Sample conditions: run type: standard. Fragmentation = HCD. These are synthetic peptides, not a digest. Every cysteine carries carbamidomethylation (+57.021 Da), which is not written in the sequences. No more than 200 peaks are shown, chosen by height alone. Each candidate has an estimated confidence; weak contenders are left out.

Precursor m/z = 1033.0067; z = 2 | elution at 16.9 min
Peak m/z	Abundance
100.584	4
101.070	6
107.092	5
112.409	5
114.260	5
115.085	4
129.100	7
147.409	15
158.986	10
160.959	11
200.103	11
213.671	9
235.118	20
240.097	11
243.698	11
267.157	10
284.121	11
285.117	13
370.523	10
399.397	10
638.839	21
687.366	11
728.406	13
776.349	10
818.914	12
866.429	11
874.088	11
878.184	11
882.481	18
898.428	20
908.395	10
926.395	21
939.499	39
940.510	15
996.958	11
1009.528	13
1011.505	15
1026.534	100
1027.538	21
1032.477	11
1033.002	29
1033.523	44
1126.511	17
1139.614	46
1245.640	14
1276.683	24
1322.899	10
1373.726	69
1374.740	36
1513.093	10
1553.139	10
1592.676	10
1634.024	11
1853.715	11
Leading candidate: SGTGSGGSTPHISGPGPGRPSSK
Match confidence: probable
Molecular formula: C84H137N29O32 | Calculated mass: 2063.9984 Da | Precursor mass error: +0.2 ppm | Explained intensity: 55% | Backbone bonds with an ion: 7 of 22 | Measured neutral mass: 2063.999 Da | Order not fixed by the main ion series: S1-T9, P15-G16, P17-K23
Labelled peaks: 235.12 is internal-PH, 285.12 is b4-H2O, 638.84 is y13(2+), 687.37 is y14(2+), 728.41 is y7, 882.48 is y9, 926.40 is b11, 939.50 is y10, 940.51 is y10 M+1, 1026.53 is y11, 1027.54 is y11 M+1, 1033.00 is parent(2+), 1126.51 is b13, 1139.61 is y12, 1276.68 is y13, 1373.73 is y14, 1374.74 is y14 M+1